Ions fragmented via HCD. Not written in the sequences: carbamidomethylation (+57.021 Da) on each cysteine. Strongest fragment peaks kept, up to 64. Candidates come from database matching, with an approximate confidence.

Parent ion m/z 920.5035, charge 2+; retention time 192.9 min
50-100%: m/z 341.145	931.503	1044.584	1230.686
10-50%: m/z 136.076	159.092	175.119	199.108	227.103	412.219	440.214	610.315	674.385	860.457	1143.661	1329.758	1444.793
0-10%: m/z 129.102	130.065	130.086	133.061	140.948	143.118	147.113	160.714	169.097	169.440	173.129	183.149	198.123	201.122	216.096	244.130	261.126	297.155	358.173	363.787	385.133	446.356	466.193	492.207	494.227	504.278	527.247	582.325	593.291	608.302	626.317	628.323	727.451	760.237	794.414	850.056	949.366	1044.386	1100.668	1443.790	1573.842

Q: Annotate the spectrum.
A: 175.119 y1, 504.278 y4, 674.385 y6, 860.457 y7, 931.503 y8, 1044.584 y9, 1143.661 y10, 1230.686 y11, 1329.758 y12, 1443.790 y13, 610.315 b6, 494.227 b5-NH3, 593.291 b6-NH3, 143.118 a2, 582.325 a6, 173.129 LS-CO internal, 199.108 PE-CO internal, 201.122 LS internal, 227.103 PE internal, 341.145 PEN internal, 440.214 PENV internal, 527.247 PENVS internal, 626.317 PENVSV internal, 159.092 imm W

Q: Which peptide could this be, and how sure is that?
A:
1. GLPENVSVIAWGLSLER (0.99)

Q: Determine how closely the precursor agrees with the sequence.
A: The m/z should be 920.5018 in theory, so the error is +1.8 ppm.

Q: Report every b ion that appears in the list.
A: b6.

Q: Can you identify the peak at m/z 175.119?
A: The peak at m/z 175.119 is y1: the last residue (R), charge 1+.

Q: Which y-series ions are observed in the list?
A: y1, y4, y6, y7, y8, y9, y10, y11, y12 and y13.